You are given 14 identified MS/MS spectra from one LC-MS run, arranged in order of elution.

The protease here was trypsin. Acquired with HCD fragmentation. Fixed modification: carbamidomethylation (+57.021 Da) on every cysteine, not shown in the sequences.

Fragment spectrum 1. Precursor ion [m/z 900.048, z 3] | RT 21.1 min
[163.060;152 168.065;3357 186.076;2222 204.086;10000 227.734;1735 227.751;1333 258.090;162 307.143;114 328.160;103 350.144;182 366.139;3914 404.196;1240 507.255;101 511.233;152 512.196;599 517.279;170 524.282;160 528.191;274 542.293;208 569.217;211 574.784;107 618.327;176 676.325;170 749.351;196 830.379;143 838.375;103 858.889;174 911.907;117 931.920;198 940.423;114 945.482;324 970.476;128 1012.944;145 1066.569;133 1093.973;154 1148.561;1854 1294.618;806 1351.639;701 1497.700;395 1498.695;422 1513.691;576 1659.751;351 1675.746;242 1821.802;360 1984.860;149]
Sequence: GGNVTLPCK with an N-glycan of about 1753 Da, composition not settled, probability 90%
Ions assigned: HexNAc (204.086) | HexHexNAc (366.139) | HexNAc-2H2O (168.065) | HexNAc-H2O (186.076) | Y1 (1148.561) | y3 (404.196) | Y1+Fuc (1294.618) | Y2 (1351.639) | HexHexNAcFuc (512.196) | Y3 (1513.691) | Y2+Fuc isotope (1498.695) | Y2+Fuc (1497.700) | Y0 (945.482) | Hex2HexNAc (528.191) | Y4 (1675.746) | b6 (542.293) | Y2+Fuc^2 (749.351) | y5 (618.327) | Y2^2 (676.325) | y4 (517.279) | int(PC) (258.090) | b6-H2O (524.282) | y2 (307.143) | Y1^2 (574.784) | b4 (328.160) | Y4^2 (838.375)

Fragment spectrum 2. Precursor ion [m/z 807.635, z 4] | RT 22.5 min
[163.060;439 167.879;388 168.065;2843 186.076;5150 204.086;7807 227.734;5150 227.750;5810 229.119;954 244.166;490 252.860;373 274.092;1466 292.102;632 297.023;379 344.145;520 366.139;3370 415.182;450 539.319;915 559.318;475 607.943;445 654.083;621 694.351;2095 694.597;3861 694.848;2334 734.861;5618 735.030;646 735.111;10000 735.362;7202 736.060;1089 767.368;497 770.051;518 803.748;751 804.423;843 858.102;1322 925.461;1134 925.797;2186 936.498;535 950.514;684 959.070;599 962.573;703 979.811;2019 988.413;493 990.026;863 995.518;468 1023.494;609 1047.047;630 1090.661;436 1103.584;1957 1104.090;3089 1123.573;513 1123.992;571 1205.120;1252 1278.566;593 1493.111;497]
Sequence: LDDALEDTDKKPTPKPPTPK plus O-linked sugar of composition HexNAc2Hex2NeuAc1 (+1021.360 Da), site not determined, probability 90%
Ions assigned: HexNAc (204.086) | HexNAc-H2O (186.076) | HexHexNAc (366.139) | Y0^2 isotope (1104.090) | HexNAc-2H2O (168.065) | Y0^2 (1103.584) | NeuAc-H2O (274.092) | Y1^2 (1205.120) | Y0^3 (736.060) | b2 (229.119) | y5 (539.319) | Y1^3 (803.748) | y9 (962.573) | NeuAc (292.102) | y19^2 (1047.047) | b3 (344.145) | b9 (988.413) | y2 (244.166) | b4 (415.182) | y10 (1090.661)

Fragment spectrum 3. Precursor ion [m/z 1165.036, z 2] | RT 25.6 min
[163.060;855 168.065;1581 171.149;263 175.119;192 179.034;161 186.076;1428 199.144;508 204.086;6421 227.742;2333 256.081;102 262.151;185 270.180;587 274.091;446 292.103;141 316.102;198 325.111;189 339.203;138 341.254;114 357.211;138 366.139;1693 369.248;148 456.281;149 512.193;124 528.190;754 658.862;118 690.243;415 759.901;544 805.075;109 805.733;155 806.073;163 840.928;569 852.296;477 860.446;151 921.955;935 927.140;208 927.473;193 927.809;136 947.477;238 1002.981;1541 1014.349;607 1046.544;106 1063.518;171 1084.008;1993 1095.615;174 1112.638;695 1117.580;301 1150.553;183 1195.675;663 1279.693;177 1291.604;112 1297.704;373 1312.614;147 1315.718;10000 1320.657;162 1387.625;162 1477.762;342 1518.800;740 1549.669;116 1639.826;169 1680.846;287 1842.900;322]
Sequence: VVAVSPANISR with an N-glycan of about 1216 Da, composition not settled, probability 90%
Ions assigned: Y1 (1315.718) | HexNAc (204.086) | HexHexNAc (366.139) | HexNAc-2H2O (168.065) | Y5^2 (1002.981) | HexNAc-H2O (186.076) | Y4^2 (921.955) | Hex2HexNAc (528.190) | Y2 (1518.800) | Y0 (1112.638) | b3 (270.180) | Y3^2 (840.928) | Y2^2 (759.901) | b2 (199.144) | Y4 (1842.900) | Y3 (1680.846) | a2 (171.149) | y1 (175.119) | y2 (262.151) | b5 (456.281) | b4 (369.248) | int(VAVS) (357.211) | a4 (341.254)

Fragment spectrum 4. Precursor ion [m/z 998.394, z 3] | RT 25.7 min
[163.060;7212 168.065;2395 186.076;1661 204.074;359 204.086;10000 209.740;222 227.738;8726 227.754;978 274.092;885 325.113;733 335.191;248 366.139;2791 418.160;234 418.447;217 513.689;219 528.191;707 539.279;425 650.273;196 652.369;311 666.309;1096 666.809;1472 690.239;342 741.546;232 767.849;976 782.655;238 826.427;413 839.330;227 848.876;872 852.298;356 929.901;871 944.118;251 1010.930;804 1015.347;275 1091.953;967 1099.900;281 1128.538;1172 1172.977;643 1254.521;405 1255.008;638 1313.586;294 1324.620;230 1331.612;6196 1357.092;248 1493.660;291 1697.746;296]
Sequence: GN(HexNAc2Hex8Fuc1)M(ox)SSLGFTSK, probability 90%
Modifications: an N-glycan of composition HexNAc2Hex8Fuc1 on N2 and oxidation on M3
Elemental formula: C117H193N15O72S
Monoisotopic mass: 2992.1623 Da
Explained intensity: 34%
Ions assigned: HexNAc (204.086) | HexHexNAc (366.139) | HexNAc-2H2O (168.065) | HexNAc-H2O (186.076) | Y2+Fuc^2 (848.876) | Hex2HexNAc (528.191) | y5 (539.279) | y8 (826.427) | y6 (652.369) | Y1+Fuc (1493.660) | y3 (335.191)

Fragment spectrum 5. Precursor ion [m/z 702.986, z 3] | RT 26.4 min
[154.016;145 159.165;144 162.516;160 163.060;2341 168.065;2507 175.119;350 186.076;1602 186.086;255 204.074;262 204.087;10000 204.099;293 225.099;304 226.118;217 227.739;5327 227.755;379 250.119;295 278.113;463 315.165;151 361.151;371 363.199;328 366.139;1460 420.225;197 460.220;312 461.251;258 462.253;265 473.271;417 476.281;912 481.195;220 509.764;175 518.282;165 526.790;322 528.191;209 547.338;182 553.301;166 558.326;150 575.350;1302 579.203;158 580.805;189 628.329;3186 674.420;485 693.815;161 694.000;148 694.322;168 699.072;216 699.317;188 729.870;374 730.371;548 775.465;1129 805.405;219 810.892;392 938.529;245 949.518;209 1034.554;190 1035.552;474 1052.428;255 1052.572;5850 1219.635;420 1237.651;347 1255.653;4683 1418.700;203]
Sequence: N(HexNAc2Hex4)YTVVLSTR, probability 90%
Modifications: an N-glycan of composition HexNAc2Hex4 on N1
Elemental formula: C86H143N15O45
Monoisotopic mass: 2105.9363 Da
Explained intensity: 71%
Ions assigned: HexNAc (204.087) | Y0 (1052.572) | Y1 (1255.653) | Y1^2 (628.329) | HexNAc-2H2O (168.065) | HexNAc-H2O (186.076) | HexHexNAc (366.139) | y5 (575.350) | y7 (775.465) | y4 (476.281) | Y2^2 isotope (730.371) | y6 (674.420) | b2 (278.113) | Y3^2 (810.892) | Y2^2 (729.870) | b3-H2O (361.151) | y1 (175.119) | y3 (363.199) | Y0^2 (526.790) | b4-H2O (460.220) | a2 (250.119) | y8-NH3^2 (461.251) | y8 (938.529) | Hex2HexNAc (528.191) | y5-NH3 (558.326)

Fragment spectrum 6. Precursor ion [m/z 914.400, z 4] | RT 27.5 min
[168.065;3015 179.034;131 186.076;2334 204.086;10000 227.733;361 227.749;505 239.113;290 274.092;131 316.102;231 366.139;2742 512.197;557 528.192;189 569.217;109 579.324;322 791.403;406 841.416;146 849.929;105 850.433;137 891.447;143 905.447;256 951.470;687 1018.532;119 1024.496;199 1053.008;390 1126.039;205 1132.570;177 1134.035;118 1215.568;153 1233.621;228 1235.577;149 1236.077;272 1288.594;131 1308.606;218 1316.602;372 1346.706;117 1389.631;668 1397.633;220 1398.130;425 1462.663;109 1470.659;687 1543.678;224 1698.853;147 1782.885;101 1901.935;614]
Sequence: THNLTNLNPDLQYR plus an N-glycan near 1956 Da; its composition is open, probability 90%
Ions assigned: HexNAc (204.086) | HexNAc-2H2O (168.065) | HexHexNAc (366.139) | HexNAc-H2O (186.076) | Y1^2 (951.470) | Y1 (1901.935) | HexHexNAcFuc (512.197) | y6 (791.403) | Y2^2 (1053.008) | y4 (579.324) | b2 (239.113) | y7 (905.447) | b11 (1233.621) | Y2+Fuc^2 (1126.039) | Y1+Fuc^2 (1024.496) | Hex2HexNAc (528.192) | y9 (1132.570) | Y0 (1698.853) | Y0^2 isotope (850.433) | y8 (1018.532) | Y3^2 (1134.035) | y11 (1346.706) | Y0^2 (849.929)

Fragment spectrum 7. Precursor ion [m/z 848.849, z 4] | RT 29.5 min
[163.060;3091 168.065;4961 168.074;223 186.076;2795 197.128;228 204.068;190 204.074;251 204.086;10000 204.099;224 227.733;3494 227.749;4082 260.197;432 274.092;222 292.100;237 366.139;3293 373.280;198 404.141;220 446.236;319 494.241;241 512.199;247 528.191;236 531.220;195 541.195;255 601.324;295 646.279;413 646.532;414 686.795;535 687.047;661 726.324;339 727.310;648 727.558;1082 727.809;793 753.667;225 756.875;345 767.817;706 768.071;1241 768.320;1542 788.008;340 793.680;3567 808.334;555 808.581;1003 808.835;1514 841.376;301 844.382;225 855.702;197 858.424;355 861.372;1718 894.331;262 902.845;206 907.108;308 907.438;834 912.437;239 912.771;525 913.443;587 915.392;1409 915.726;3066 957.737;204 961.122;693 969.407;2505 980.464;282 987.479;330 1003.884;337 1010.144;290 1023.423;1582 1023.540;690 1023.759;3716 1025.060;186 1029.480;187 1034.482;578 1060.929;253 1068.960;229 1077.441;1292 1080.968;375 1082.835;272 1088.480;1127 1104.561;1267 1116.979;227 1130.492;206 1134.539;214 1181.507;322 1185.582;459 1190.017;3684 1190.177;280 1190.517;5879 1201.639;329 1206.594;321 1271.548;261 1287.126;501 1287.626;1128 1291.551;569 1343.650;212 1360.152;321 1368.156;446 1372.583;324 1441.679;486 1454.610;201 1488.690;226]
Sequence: WGCHSNQTAFHGCMELLK with an N-glycan of about 1216 Da, composition not settled, probability 90%
Ions assigned: HexNAc (204.086) | Y1^2 isotope (1190.517) | HexNAc-2H2O (168.065) | Y5^3 isotope (1023.759) | Y1^2 (1190.017) | Y1^3 (793.680) | HexHexNAc (366.139) | Y3^3 isotope (915.726) | HexNAc-H2O (186.076) | Y4^3 (969.407) | Y2^3 (861.372) | Y5^3 (1023.423) | Y5^4 2nd isotope (768.320) | Y3^3 (915.392) | Y5^4 isotope (768.071) | Y0^2 (1088.480) | Y4^4 isotope (727.558) | Y4^4 2nd isotope (727.809) | Y5^4 (767.817) | Y3^4 isotope (687.047) | Y4^4 (727.310) | Y2^2 (1291.551) | Y3^4 (686.795) | y2 (260.197) | Y2^4 isotope (646.532) | Y2^4 (646.279) | y8 (987.479) | Y3^2 (1372.583) | b4 (541.195) | y8^2 (494.241) | Hex2HexNAc (528.191) | b3 (404.141) | y9 (1134.539) | y3 (373.280)

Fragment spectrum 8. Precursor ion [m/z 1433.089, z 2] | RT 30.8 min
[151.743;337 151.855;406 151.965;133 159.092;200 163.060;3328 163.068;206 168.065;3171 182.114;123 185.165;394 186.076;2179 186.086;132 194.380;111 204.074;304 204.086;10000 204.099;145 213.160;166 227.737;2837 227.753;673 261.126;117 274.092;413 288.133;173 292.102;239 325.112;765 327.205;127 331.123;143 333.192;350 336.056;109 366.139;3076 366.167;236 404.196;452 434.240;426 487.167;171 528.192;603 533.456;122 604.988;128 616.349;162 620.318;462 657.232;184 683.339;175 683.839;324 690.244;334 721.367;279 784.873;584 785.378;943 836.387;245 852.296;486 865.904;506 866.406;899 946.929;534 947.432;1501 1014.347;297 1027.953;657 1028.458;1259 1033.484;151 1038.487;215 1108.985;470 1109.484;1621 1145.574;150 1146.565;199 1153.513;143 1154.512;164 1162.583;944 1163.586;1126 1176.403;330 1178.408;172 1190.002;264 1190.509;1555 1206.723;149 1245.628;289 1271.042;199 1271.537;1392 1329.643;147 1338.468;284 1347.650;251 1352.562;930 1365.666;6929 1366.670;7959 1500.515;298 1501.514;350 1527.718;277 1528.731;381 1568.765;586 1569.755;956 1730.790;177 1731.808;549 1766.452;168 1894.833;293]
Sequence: VINDTWTWK with an N-glycan of about 1703 Da, composition not settled, probability 90%
Ions assigned: HexNAc (204.086) | Y1 isotope (1366.670) | Y1 (1365.666) | HexNAc-2H2O (168.065) | HexHexNAc (366.139) | HexNAc-H2O (186.076) | Y5^2 isotope (1028.458) | Y0 isotope (1163.586) | Y0 (1162.583) | Y2^2 isotope (785.378) | Y3^2 isotope (866.406) | Y5^2 (1027.953) | Hex2HexNAc (528.192) | Y2^2 (784.873) | Y4^2 (946.929) | Y3^2 (865.904) | y4 (620.318) | y3 (434.240) | a2 (185.165) | y2 (333.192) | y5 (721.367) | y6 (836.387) | immonium W (159.092) | Y3 (1730.790) | Y1^2 (683.339) | int(TW) (288.133) | b2 (213.160) | int(NDT) (331.123) | b3 (327.205)

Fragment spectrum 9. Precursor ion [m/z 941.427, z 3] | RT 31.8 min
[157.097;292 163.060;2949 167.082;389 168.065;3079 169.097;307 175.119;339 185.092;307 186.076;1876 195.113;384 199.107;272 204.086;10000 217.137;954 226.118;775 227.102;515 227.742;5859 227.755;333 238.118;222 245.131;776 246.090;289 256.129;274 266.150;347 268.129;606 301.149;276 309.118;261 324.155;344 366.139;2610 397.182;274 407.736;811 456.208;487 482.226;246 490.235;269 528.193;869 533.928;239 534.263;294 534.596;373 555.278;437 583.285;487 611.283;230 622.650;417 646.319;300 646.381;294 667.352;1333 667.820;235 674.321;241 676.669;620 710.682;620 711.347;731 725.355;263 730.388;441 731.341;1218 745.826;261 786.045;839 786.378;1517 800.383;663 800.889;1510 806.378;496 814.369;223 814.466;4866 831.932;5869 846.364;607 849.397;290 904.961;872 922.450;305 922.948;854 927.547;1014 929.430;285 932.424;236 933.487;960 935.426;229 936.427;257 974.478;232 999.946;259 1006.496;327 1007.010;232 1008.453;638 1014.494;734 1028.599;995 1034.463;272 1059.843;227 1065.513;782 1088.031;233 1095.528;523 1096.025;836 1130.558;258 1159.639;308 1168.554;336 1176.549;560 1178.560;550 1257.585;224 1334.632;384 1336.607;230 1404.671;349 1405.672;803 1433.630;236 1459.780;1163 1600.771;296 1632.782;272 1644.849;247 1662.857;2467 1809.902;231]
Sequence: VSN(HexNAc2Hex5Fuc1)MTLPASAEVLK, probability 90%
Modifications: an N-glycan of composition HexNAc2Hex5Fuc1 on N3
Elemental formula: C115H196N18O60S
Monoisotopic mass: 2821.2560 Da
Explained intensity: 53%
Ions assigned: HexNAc (204.086) | Y1^2 (831.932) | y8 (814.466) | HexNAc-2H2O (168.065) | HexHexNAc (366.139) | Y1 (1662.857) | HexNAc-H2O (186.076) | Y0 (1459.780) | y9 (927.547) | y10 (1028.599) | Y1+Fuc^2 (904.961) | Hex2HexNAc (528.193) | Y4^2 isotope (1096.025) | y8^2 (407.736) | Y3^2 (1014.494) | Y3^3 (676.669) | Y5^2 (1176.549) | Y4^2 (1095.528) | int(PASAE) (456.208) | Y0^2 (730.388) | int(PASAEV) (555.278) | Y2^3 (622.650) | Y2+Fuc^2 (1006.496) | y11 (1159.639) | b2-H2O (169.097) | b6 (646.319) | y6 (646.381) | int(NM) (246.090) | b3 (301.149) | int(PAS) (256.129) | b7-H2O (725.355) | int(PAS-H2O) (238.118)

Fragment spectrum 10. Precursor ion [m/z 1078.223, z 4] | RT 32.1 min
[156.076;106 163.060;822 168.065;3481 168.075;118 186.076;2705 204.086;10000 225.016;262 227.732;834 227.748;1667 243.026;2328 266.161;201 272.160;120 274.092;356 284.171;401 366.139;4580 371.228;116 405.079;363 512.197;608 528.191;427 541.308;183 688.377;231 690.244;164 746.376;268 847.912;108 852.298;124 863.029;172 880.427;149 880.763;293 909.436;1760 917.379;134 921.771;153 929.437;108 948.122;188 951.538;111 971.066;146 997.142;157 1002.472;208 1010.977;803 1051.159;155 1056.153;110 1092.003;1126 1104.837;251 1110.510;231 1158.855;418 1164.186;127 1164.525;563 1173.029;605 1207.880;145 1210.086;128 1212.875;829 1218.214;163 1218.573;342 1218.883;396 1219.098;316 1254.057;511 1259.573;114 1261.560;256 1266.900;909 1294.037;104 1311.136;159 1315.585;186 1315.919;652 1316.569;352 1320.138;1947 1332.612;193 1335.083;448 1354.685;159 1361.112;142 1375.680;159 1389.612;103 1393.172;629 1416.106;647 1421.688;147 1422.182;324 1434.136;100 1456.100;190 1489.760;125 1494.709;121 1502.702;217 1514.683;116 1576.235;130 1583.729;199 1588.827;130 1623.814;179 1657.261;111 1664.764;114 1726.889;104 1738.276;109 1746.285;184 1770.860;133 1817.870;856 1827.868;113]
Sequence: FQNSSFHVNSETGTLVFSAVHK with an N-glycan of about 1874 Da, composition not settled, probability 90%
Ions assigned: HexNAc (204.086) | HexHexNAc (366.139) | HexNAc-2H2O (168.065) | HexNAc-H2O (186.076) | Y1^2 (1320.138) | Y1+Fuc^2 (1393.172) | HexHexNAcFuc (512.197) | Hex2HexNAc (528.191) | y2 (284.171) | Y2^2 isotope (1422.182) | Y1^3 isotope (880.763) | y6 (688.377) | Y3^2 (1502.702) | y2-H2O (266.161) | Y4^2 (1583.729) | Y2^3 (948.122) | y5 (541.308) | Y1^3 (880.427) | Y2^2 (1421.688) | y15 (1588.827) | y14 (1489.760) | Y2+Fuc^2 (1494.709) | int(GTL) (272.160) | int(GTLV) (371.228) | Y5^2 (1664.764) | Y4^3 (1056.153)

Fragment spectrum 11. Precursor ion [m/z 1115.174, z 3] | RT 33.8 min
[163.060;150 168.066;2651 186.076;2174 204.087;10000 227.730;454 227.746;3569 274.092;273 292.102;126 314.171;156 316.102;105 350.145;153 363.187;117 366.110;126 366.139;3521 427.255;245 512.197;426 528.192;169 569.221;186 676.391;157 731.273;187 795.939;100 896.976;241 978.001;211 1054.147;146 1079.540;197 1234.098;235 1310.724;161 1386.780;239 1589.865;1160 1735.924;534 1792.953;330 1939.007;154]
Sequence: VDVIVANLTVTDK plus an N-glycan near 1956 Da; its composition is open, taking the precursor as the M+1 isotope peak, probability 90%
Ions assigned: HexNAc (204.087) | HexHexNAc (366.139) | HexNAc-2H2O (168.066) | HexNAc-H2O (186.076) | Y1 (1589.865) | Y1+Fuc (1735.924) | HexHexNAcFuc (512.197) | Y2 (1792.953) | b4 (427.255) | Y2^2 (896.976) | Y0 (1386.780) | Y3^2 (978.001) | Hex2HexNAc (528.192) | y6 (676.391) | b3 (314.171) | Y2+Fuc (1939.007) | y3 (363.187)

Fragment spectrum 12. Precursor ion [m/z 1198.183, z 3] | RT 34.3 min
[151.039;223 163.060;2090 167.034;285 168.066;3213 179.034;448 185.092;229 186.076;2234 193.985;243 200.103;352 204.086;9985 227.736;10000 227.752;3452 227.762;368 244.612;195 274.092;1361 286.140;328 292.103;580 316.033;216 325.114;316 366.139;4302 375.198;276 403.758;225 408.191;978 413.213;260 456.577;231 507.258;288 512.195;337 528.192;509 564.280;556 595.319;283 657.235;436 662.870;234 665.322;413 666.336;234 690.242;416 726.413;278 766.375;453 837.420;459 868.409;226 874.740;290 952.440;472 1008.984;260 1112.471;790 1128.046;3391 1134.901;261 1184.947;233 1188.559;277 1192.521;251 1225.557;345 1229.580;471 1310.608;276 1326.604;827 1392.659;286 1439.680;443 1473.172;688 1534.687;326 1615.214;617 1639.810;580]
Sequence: AQNVSILTLCDATTGVCTK carrying about 1541 Da of N-glycan of unsettled composition, probability 90%
Ions assigned: HexNAc (204.086) | HexHexNAc (366.139) | Y1^2 (1128.046) | HexNAc-2H2O (168.066) | HexNAc-H2O (186.076) | y3 (408.191) | y12 (1326.604) | y10 (1112.471) | y15 (1639.810) | y5 (564.280) | Hex2HexNAc (528.192) | y9 (952.440) | Y2^2 (1229.580) | y8 (837.420) | y7 (766.375) | y13 (1439.680) | y6 (665.322) | b2 (200.103) | y11 (1225.557) | y4 (507.258) | b6-H2O (595.319) | b7 (726.413) | Y3^2 (1310.608) | b4 (413.213)

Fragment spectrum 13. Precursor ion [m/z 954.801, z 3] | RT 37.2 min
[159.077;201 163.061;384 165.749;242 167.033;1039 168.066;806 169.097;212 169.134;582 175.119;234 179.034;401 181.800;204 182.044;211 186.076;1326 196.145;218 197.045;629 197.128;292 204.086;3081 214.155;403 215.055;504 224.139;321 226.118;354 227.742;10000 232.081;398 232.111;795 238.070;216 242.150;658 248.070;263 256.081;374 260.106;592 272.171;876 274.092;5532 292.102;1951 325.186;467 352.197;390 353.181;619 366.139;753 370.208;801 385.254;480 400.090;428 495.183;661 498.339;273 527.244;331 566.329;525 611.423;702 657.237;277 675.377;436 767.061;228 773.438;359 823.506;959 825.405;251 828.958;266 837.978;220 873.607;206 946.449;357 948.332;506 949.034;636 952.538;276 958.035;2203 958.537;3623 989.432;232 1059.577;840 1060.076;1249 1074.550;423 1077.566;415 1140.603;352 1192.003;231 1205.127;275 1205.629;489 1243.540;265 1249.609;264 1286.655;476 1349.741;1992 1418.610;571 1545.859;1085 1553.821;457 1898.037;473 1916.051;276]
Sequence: QLQPVPAT(O-HexNAc1Hex1NeuAc2)QEPDIILPR, probability 90%
Modifications: O-linked sugar of composition HexNAc1Hex1NeuAc2 on T8
Elemental formula: C122H200N26O52
Monoisotopic mass: 2861.3805 Da
Explained intensity: 59%
Ions assigned: NeuAc-H2O (274.092) | Y0^2 isotope (958.537) | HexNAc (204.086) | Y0^2 (958.035) | y12 (1349.741) | NeuAc (292.102) | HexNAc-H2O (186.076) | Y1^2 isotope (1060.076) | y14 (1545.859) | y7 (823.506) | y2 (272.171) | Y1^2 (1059.577) | HexNAc-2H2O (168.066) | b3 (370.208) | HexHexNAc (366.139) | y5 (611.423) | b2 (242.150) | b3-NH3 (353.181) | int(PV-CO) (169.134) | b5 (566.329) | y3 (385.254) | int(QPV) (325.186) | y12^2 (675.377) | b10-H2O (1074.550) | a2 (214.155) | b3-H2O (352.197) | y14^2 (773.438) | int(QP) (226.118) | int(PATQE) (527.244) | b2-H2O (224.139) | int(PV) (197.128) | HexHexNAcNeuAc (657.237) | y8 (952.538) | y4 (498.339) | y15-NH3^2 (828.958) | y1 (175.119) | int(PA) (169.097)

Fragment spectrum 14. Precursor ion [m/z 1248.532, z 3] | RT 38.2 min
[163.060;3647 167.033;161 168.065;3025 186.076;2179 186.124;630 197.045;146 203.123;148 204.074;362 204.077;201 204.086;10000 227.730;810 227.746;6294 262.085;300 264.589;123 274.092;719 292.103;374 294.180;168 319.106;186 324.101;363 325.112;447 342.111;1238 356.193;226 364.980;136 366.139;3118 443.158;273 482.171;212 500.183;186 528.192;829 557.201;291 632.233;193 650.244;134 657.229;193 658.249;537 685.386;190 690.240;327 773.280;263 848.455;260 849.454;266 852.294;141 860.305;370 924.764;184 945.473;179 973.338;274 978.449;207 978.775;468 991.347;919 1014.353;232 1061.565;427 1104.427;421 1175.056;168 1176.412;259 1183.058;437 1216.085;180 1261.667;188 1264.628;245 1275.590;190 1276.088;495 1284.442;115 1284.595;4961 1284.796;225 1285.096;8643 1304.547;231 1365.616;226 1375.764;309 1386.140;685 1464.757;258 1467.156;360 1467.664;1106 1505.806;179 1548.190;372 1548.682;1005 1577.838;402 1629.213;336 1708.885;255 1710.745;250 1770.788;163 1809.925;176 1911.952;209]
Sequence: STGKPTLYNVSLIMSDTGGTCY carrying about 1378 Da of N-glycan of unsettled composition, probability 90%
Ions assigned: HexNAc (204.086) | Y1^2 isotope (1285.096) | Y1^2 (1284.595) | HexHexNAc (366.139) | HexNAc-2H2O (168.065) | HexNAc-H2O (186.076) | y2 (342.111) | Y3^2 isotope (1467.664) | Y4^2 isotope (1548.682) | y9 (991.347) | Hex2HexNAc (528.192) | Y2^2 (1386.140) | int(GK) (186.124) | y6 (658.249) | Y0^2 (1183.058) | b10 (1061.565) | y10 (1104.427) | Y4^2 (1548.190) | y8 (860.305) | y2-H2O (324.101) | Y3^2 (1467.156) | Y5^2 (1629.213) | int(TC) (262.085) | y5 (557.201) | y9-H2O (973.338) | y3 (443.158) | b8 isotope (849.454) | y7 (773.280) | b8 (848.455) | y12 (1304.547) | b4-H2O (356.193) | y4-H2O (482.171) | Y3^3 (978.449) | b7 (685.386) | b12 (1261.667) | y4 (500.183) | int(GTC) (319.106) | b9-NH3 (945.473) | b14 (1505.806)